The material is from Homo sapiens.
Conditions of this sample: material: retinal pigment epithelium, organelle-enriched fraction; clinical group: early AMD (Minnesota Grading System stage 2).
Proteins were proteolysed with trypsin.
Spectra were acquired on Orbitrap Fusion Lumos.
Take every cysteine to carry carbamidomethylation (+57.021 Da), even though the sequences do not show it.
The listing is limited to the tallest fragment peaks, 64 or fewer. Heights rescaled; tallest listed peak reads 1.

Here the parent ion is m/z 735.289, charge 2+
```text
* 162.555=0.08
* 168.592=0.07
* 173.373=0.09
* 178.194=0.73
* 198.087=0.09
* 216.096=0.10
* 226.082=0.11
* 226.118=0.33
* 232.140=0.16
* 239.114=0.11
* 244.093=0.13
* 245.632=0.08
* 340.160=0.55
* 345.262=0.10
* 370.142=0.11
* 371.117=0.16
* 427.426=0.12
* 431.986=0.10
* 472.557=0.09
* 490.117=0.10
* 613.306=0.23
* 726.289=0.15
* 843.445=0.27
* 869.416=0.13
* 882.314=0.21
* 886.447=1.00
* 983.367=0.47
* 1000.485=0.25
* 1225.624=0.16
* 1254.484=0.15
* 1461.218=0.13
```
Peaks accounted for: 198.09 b2-H2O | 216.10 b2 | 232.14 y2 | 370.14 b4-H2O | 371.12 b4-NH3 | 726.29 p-H2O^2 | 882.31 y7 | 983.37 y8 | 1254.48 y11
Candidates, best first:
* QSGDVTCNCTDGR | 0.90
Formula: C53H88N20O25S2
Explained intensity: 24%
Organism: Homo sapiens
Residues the ladder does not order: Q1-S2, G3-V5, C7-D11, G12-R13